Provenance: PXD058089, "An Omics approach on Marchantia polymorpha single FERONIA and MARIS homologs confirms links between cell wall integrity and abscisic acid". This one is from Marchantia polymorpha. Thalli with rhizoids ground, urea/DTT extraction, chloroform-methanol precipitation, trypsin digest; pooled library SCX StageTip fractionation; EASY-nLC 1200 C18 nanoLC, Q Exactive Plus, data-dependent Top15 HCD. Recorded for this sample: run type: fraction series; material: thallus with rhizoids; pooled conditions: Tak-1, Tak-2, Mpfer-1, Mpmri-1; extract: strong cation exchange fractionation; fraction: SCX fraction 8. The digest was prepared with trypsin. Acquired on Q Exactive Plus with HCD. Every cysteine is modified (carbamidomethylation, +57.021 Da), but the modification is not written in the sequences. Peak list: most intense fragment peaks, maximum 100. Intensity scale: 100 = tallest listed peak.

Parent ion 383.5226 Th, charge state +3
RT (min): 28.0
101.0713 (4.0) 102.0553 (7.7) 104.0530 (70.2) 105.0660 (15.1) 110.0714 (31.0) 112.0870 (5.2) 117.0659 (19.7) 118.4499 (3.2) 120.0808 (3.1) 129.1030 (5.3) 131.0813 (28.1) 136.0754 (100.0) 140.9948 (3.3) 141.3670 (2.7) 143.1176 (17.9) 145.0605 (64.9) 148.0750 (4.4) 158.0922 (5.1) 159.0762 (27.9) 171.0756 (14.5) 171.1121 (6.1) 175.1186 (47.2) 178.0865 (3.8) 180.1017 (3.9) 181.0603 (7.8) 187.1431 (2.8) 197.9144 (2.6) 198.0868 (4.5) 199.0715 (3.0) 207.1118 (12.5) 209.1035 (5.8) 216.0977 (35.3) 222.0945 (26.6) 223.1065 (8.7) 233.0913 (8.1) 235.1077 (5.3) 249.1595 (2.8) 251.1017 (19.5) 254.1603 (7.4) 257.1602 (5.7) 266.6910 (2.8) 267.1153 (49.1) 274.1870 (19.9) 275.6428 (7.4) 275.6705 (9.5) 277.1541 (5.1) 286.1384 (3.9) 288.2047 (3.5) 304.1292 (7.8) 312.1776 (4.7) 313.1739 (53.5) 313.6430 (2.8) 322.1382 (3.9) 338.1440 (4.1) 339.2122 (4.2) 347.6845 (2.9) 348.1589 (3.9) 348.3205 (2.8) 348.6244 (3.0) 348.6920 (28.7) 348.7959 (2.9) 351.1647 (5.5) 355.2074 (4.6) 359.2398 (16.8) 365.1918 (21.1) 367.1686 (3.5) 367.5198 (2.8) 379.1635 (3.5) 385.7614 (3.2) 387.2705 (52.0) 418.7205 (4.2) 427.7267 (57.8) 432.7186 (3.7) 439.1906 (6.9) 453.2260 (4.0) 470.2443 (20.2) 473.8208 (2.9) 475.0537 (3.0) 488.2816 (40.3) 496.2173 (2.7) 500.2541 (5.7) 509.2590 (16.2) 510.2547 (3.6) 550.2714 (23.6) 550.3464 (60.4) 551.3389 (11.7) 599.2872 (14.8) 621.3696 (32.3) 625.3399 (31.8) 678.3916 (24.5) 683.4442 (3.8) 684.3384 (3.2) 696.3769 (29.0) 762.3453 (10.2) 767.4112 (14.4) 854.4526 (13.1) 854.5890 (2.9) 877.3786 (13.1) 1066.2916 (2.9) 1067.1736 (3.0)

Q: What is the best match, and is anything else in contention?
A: MYSAAHEAIR
Estimated confidence: 0.99
Other contenders: n/a

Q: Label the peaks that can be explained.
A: 102.0553 [immonium E], 104.0530 [immonium M], 110.0714 [immonium H], 112.0870 [immonium R-NH3], 131.0813 [SA-CO internal], 136.0754 [immonium Y], 158.0922 [y1-NH3], 159.0762 [SA internal], 175.1186 [y1], 209.1035 [AH internal], 223.1065 [YS-CO internal], 233.0913 [YS-H2O internal], 251.1017 [YS internal], 267.1153 [a2], 288.2047 [y2], 313.1739 [y5++], 322.1382 [b6-H2O++], 338.1440 [AHE internal], 348.6920 [y6++], 359.2398 [y3], 367.1686 [SAAH internal], 418.7205 [y8-H2O++], 427.7267 [y8++], 488.2816 [y4], 500.2541 [y9-H2O++], 509.2590 [y9++], 625.3399 [y5], 696.3769 [y6], 767.4112 [y7], 854.4526 [y8]

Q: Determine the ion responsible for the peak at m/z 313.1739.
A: The identity of the m/z 313.1739 peak is y5++: the last 5 residues (HEAIR), charge 2+.

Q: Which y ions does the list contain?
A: y1, y2, y3, y4, y5, y6, y7, y8 and y9.